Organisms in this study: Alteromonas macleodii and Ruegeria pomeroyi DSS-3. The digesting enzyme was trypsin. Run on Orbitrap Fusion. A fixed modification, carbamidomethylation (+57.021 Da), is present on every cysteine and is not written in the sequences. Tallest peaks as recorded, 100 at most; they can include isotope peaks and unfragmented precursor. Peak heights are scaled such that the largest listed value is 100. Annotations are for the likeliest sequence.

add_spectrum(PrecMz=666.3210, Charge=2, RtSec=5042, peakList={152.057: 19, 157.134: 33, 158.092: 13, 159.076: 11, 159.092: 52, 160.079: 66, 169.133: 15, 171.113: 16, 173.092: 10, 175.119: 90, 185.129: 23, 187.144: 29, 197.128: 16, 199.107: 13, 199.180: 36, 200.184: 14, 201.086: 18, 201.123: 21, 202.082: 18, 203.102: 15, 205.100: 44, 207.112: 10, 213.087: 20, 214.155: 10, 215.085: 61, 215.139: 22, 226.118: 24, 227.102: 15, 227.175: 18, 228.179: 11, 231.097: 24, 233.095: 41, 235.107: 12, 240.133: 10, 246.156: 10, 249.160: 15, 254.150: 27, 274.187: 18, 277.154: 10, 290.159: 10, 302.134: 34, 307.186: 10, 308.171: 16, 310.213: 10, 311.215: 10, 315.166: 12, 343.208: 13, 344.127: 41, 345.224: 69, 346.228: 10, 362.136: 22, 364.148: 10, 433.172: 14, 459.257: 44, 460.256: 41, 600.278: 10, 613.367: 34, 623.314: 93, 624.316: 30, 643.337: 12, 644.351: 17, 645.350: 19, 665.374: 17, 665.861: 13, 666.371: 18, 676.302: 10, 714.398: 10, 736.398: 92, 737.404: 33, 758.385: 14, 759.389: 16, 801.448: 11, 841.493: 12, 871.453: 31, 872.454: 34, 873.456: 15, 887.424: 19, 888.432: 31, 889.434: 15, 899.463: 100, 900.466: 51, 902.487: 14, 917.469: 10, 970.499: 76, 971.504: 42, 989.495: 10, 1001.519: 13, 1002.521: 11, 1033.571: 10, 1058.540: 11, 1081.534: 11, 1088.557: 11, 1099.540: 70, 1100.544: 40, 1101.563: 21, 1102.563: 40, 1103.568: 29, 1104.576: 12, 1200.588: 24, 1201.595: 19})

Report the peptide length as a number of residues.
11 residues in total.

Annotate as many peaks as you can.
175.119  y1
274.187  y2
345.224  y3
623.314  y5
736.398  y6
899.463  y7
970.499  y8
1099.540  y9
1200.588  y10
233.095  b2
362.136  b3
433.172  b4
158.092  y1-NH3
1081.534  y9-H2O
215.085  b2-H2O
344.127  b3-H2O
205.100  a2
302.134  internal-TEA
364.148  internal-EAY
346.228  y3 13C
624.316  y5 13C
737.404  y6 13C
900.466  y7 13C
971.504  y8 13C
1100.544  y9 13C
1201.595  y10 13C

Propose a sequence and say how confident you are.
* MTEAYIYDAVR, very strong, 99%